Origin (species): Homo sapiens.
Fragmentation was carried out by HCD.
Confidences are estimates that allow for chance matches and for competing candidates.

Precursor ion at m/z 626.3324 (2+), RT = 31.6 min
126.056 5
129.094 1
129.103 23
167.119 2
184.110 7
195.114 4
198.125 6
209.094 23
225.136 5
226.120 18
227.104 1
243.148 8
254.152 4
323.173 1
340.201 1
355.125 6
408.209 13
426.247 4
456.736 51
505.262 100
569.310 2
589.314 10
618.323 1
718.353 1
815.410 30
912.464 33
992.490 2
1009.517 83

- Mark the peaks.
  167.119,int. PP-CO
195.114,int. PP
209.094,int. PE-H2O
225.136,b2-H2O
226.120,b2-NH3
227.104,int. PE
243.148,b2
323.173,b3-NH3
340.201,b3
408.209,y7²⁺
426.247,y4
456.736,y8²⁺
505.262,y9²⁺
569.310,y10²⁺
589.314,y5
718.353,y6
815.410,y7
912.464,y8
992.490,y9-NH3
1009.517,y9

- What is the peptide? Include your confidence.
  NKPPPEYPGPR (confident)

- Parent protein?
  Tyrosine-protein phosphatase non-receptor type 14 (PTPN14, Q15678), residues 746 to 756.

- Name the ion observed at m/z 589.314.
  What appears at m/z 589.314 is y5, namely the last 5 residues (YPGPR), charge 1+.